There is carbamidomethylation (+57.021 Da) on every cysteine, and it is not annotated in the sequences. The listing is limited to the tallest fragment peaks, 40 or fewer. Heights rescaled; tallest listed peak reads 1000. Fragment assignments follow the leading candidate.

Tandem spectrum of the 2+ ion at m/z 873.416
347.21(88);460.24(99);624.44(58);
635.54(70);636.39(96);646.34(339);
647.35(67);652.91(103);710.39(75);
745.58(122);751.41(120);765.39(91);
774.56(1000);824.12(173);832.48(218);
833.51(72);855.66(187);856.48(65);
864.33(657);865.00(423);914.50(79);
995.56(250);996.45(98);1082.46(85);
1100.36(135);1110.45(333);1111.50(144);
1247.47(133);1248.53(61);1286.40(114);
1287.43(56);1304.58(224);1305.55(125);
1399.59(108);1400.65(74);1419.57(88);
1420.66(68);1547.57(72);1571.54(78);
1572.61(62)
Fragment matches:
m/z 774.56: y14^2+
m/z 864.33: prec-H2O^2+
m/z 646.34: y5
m/z 1110.45: y9
m/z 995.56: y8
m/z 1304.58: y11
m/z 832.48: y7
m/z 824.12: y15^2+
m/z 1111.50: y9 13C
m/z 1100.36: b11
m/z 1247.47: y10
m/z 1305.55: y11 13C
m/z 745.58: y6
m/z 751.41: b8
m/z 1286.40: b12
m/z 1399.59: b13
m/z 652.91: y11^2+
m/z 460.24: y4
m/z 996.45: y8 13C
m/z 636.39: b7
m/z 765.39: y14-H2O^2+
m/z 347.21: y3
m/z 1419.57: y12
m/z 1082.46: b11-H2O
m/z 914.50: b9
m/z 1571.54: b15
m/z 710.39: y12^2+
m/z 1400.65: b13 13C
m/z 1547.57: y14
m/z 833.51: y7 13C
m/z 1420.66: y12 13C
m/z 647.35: y5 13C
m/z 1572.61: b15 13C
m/z 1248.53: y10 13C
m/z 624.44: y10^2+
m/z 1287.43: b12 13C
Interpretation: VVGADGHDYSVWIGDR
Probability: 99%
Formula: C77H112N22O25
Monoisotopic mass: 1744.8169 Da
Matched intensity: 89%
Backbone bonds with an ion: 13 of 15
Source protein: Carboxysome assembly protein CcmM (ccmM, O30711)

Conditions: The study's record names Synechococcus sp. and Picosynechococcus sp. PCC 7002. The peptides result from digestion with trypsin. MS used: Q Exactive HF-X. Fragment masses are of low resolution, good to about 0.5 m/z.